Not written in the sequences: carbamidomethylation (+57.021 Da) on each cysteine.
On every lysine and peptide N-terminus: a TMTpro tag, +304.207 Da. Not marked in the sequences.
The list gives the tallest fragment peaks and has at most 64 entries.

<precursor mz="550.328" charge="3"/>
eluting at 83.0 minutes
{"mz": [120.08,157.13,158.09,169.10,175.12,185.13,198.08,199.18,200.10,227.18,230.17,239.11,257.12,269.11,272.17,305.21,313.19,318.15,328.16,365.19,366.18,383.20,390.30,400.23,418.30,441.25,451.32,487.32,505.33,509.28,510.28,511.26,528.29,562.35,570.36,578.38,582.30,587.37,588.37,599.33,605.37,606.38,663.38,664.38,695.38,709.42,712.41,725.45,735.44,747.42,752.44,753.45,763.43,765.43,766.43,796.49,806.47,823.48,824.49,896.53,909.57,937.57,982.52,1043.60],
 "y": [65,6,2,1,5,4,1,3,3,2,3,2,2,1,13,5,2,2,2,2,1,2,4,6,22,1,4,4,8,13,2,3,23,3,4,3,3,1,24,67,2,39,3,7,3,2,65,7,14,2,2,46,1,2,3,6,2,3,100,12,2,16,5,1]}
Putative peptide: LSTFAILAQQPR
Reliability: 99%
Mods: only the fixed ones
Monoisotopic mass: 1647.9633 Da
Share of listed intensity explained: 89%
Backbone bonds with an ion: 11 of 11
Precursor neutral mass: 1647.962 Da
Order not fixed by the main ion series: none
Peaks accounted for: y1 175.12 | y2 272.17 | y3 400.23 | y4 528.29 | y5 599.33 | y6 712.41 | y8 896.53 | y9 1043.60 | b1 418.30 | b2 505.33 | b3 606.38 | b4 753.45 | b5 824.49 | b6 937.57 | y1-NH3 158.09 | y3-NH3 383.20 | y4-H2O 510.28 | y4-NH3 511.26 | y5-NH3 582.30 | y6-NH3 695.38 | b2-H2O 487.32 | b3-H2O 588.37 | b4-H2O 735.44 | b5-H2O 806.47 | a1 390.30 | a3 578.38 | a4 725.45 | a5 796.49 | a6 909.57 | internal AI-CO 157.13 | internal AI 185.13 | internal IL-CO 199.18 | internal AQ 200.10 | internal IL 227.18 | internal QQ 257.12 | internal LAQ 313.19 | internal AQQ 328.16 | internal LAQQ 441.25 | F immonium 120.08 | intact tag 305.21

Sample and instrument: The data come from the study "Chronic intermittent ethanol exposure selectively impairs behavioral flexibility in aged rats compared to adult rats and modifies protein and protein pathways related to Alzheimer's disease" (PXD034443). The analysed material came from Rattus norvegicus. Conditions of this sample: material: hippocampus; time: young adult (8 weeks old at start); tmt mix: ethanol gavage and water gavage rats; fraction: 23. Protein cleavage by trypsin. The experiment used Q Exactive HF as its mass spectrometer.